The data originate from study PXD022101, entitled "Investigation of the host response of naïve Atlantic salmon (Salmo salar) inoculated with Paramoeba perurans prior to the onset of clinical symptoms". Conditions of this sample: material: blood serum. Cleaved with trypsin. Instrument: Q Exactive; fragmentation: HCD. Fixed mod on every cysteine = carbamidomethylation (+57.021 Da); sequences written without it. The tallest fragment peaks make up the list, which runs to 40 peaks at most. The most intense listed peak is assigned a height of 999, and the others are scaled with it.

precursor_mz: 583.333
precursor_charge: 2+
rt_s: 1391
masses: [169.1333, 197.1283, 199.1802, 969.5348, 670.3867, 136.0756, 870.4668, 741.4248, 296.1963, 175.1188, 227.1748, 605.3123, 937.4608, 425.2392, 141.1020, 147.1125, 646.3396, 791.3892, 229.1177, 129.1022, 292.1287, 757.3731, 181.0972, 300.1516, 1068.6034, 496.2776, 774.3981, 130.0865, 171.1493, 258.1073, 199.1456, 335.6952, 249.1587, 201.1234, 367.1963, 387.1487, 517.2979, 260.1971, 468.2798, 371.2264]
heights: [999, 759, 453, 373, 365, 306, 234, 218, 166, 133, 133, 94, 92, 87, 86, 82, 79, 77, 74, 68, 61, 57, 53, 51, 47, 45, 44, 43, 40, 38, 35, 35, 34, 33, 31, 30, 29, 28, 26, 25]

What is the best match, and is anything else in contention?
PVVEAPVVAER (99%)

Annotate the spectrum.
a2 (169.1333); internal VV-CO (171.1493); y1 (175.1188); b2 (197.1283); internal VV (199.1456); internal VE-CO (201.1234); internal VE (229.1177); b3 (296.1963); y6 2+ (335.6952); b4 (425.2392); a5 (468.2798); b5 (496.2776); y6 (670.3867); y7 (741.4248); y8 (870.4668); y9 (969.5348); y10 (1068.6034)